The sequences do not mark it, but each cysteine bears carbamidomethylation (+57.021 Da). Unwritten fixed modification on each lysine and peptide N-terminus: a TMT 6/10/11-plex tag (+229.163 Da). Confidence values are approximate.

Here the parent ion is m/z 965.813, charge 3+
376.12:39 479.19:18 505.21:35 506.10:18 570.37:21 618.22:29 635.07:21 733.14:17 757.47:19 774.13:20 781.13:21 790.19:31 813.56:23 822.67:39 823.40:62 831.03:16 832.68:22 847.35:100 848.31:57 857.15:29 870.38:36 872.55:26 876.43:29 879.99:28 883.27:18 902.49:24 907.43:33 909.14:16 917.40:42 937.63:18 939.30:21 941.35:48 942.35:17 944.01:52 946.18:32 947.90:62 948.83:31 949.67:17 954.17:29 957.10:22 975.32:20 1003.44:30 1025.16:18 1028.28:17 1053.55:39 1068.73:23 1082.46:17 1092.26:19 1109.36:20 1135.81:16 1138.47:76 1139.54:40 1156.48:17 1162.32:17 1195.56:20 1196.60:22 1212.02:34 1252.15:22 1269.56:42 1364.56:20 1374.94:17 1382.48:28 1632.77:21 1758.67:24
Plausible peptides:
1. SGTT(ph)WVSQILDM(ox)IYQGGDLEK	tentative
2. SGT(ph)TWVSQILDM(ox)IYQGGDLEK	doubtful
3. S(ph)GTTWVSQILDM(ox)IYQGGDLEK	doubtful
Localization is not certain.
Fragment matches, taking the likeliest candidate:
m/z 376.12: y1
m/z 505.21: y2
m/z 618.22: y3
m/z 757.47: y11++
m/z 790.19: y5
m/z 822.67: b12++
m/z 847.35: y6
m/z 848.31: y6 isotope
m/z 870.38: y13++
m/z 941.35: b6
m/z 942.35: b6 isotope
m/z 975.32: y7
m/z 1025.16: b15++
m/z 1028.28: b7
m/z 1053.55: b16++
m/z 1082.46: b17++
m/z 1138.47: y8
m/z 1156.48: b8
m/z 1212.02: b20-H3PO4++
m/z 1269.56: b9
m/z 1364.56: b10-H2O
m/z 1382.48: b10

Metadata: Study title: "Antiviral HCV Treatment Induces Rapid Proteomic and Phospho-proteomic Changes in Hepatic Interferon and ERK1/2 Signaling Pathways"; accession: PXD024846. Sample origin: Homo sapiens. The sample: material: liver biopsy; clinical group: chronic hepatitis C virus infection; treatment: before and after direct-acting antiviral therapy mixed in TMT plex. Source instrument: Orbitrap Fusion. Fragment tolerance: 0.5 m/z.